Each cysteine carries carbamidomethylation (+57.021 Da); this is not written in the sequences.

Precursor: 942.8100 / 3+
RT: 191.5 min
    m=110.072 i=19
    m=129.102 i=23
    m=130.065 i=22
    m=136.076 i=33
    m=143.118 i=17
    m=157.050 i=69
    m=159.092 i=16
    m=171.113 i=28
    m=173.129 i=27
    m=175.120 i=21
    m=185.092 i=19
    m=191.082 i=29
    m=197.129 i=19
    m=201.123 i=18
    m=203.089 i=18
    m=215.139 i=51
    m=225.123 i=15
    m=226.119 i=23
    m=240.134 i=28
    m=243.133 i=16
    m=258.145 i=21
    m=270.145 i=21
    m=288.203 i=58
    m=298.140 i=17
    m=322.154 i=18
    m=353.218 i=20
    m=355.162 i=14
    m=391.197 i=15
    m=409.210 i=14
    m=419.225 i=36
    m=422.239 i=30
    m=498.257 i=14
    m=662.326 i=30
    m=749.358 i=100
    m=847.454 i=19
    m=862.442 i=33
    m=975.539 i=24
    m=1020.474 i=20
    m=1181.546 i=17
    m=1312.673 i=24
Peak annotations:
mz,ion
136.076,immonium Y
175.120,y1
215.139,a2
225.123,b2-18
243.133,b2
288.203,y2
847.454,y7
975.539,y8
1312.673,y11
Peptide call: ELTTEIDNNIEQISSYKSEITELR with an M+1 precursor
Est. probability: 90%
PTMs: none | Explained intensity: 25% | Residues whose order the peaks leave open: E1-L2, T3-I13, S14-Y16, S18-E22

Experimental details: The specimen is from Homo sapiens. Sample conditions: material: peripheral blood mononuclear cells; treatment: inflammatory stimulation; extract: nuclear proteins; method: Q Exactive LC-MS/MS. For digestion, trypsin was used. Fragmentation mode: HCD.